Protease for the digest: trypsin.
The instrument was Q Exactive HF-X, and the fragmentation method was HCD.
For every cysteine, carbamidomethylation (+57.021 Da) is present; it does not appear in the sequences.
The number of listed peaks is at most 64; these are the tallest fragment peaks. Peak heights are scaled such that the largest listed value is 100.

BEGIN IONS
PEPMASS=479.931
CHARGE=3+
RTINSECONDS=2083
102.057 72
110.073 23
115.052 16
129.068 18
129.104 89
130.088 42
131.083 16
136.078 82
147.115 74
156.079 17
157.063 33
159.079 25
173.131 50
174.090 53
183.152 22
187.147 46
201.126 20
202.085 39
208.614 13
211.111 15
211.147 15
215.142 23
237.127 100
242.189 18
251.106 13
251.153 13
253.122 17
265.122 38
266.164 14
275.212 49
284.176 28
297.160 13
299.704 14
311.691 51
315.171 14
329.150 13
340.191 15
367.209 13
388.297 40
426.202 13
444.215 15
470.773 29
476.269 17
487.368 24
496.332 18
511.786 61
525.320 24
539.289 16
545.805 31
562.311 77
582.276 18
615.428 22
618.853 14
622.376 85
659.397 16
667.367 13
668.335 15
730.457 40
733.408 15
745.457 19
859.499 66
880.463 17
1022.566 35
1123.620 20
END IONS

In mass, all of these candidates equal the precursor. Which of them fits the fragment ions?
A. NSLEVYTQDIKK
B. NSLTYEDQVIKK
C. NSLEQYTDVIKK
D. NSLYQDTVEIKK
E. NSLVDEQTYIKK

The answer is B, NSLTYEDQVIKK. Match counts for b and y ions: 9 for A, 14 for B, 10 for C, 8 for D and 8 for E.

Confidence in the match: 99%
Annotated peaks: 147.115 is y1, 275.212 is y2, 388.297 is y3, 487.368 is y4, 615.428 is y5, 730.457 is y6, 859.499 is y7, 1022.566 is y8, 511.786 is y8(2+), 1123.620 is y9, 562.311 is y9(2+), 618.853 is y10(2+), 202.085 is b2, 315.171 is b3, 129.104 is y1-H2O, 130.088 is y1-NH3, 299.704 is y5-NH3(2+), 297.160 is b3-H2O, 174.090 is a2, 102.057 is immonium E, 136.078 is immonium Y